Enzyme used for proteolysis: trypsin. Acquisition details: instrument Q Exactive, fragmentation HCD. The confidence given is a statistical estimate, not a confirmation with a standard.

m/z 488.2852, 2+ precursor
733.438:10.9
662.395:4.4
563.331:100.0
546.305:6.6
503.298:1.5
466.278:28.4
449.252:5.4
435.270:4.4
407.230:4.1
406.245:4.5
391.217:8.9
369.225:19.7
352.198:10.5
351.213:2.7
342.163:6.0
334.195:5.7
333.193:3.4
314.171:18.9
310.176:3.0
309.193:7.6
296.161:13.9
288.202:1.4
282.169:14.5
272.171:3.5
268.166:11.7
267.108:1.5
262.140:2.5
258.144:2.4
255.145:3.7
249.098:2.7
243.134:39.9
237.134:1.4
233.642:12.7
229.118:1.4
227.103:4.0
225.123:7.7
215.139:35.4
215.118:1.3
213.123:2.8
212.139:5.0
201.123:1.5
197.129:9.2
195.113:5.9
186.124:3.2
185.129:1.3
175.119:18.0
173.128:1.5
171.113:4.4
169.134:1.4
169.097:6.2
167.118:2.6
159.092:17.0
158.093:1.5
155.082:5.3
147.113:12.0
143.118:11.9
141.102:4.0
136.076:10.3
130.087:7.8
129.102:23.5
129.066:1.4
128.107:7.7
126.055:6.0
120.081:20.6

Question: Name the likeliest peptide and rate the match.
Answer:
1. ELAVPPPPR	high

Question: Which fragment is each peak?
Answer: y1 175.119, y2 272.171, y3 369.225, y4 466.278, y4 2+ 233.642, y5 563.331, y5 2+ 282.169, y6 662.395, y7 733.438, b2 243.134, b3 314.171, y1-NH3 158.093, y2-NH3 255.145, y3-H2O 351.213, y3-NH3 352.198, y4-NH3 449.252, y5-NH3 546.305, b2-H2O 225.123, b3-H2O 296.161, a2 215.139, AV-CO internal 143.118, PP-CO internal 167.118, VP-CO internal 169.134, AV internal 171.113, LA internal 185.129, PP internal 195.113, VP internal 197.129, AVP internal 268.166

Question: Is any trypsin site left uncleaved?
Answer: Zero.

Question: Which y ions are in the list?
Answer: y1, y2, y3, y4, y5, y6 and y7.

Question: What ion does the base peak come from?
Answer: Peak m/z 563.331 -> y5: the last 5 residues (PPPPR), charge 1+.